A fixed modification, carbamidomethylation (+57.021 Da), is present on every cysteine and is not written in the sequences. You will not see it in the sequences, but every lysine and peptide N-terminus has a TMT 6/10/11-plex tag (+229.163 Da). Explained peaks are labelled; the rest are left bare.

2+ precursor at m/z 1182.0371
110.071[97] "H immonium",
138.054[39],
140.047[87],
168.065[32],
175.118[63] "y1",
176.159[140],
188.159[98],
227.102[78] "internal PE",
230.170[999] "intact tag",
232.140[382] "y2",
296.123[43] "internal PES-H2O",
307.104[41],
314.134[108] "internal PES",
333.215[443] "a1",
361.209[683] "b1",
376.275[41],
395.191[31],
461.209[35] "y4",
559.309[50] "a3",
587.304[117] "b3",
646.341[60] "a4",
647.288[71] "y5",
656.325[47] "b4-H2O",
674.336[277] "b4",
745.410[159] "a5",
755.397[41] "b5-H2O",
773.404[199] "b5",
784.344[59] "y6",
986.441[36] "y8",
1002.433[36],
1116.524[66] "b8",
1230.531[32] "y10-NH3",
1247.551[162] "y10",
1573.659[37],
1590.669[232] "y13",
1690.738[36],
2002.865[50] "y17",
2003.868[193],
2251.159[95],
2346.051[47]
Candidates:
* MPESVPMDNFTTHWNDGR - 0.99
Modified residues: only the fixed ones
Chemical formula: C99[13C]4H152N27[15N]O32S2
Monoisotopic mass: 2362.0673 Da
Error: -3.3 ppm
Explained intensity: 83%
Cleavages seen: 11 of 17
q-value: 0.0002
Protein match: Calponin-homology (CH) domain-containing protein (NEMVEDRAFT_v1g239614, A7RNL3)
Location: 500-517
Residues the ladder does not order: P2-E3, P6-D8, N9-F10, N15-D16

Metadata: The analysed material came from Nematostella vectensis. Sample conditions: material: decellularized mesoglea (extracellular matrix). enzyme=trypsin. Mass spectrometer: Q Exactive.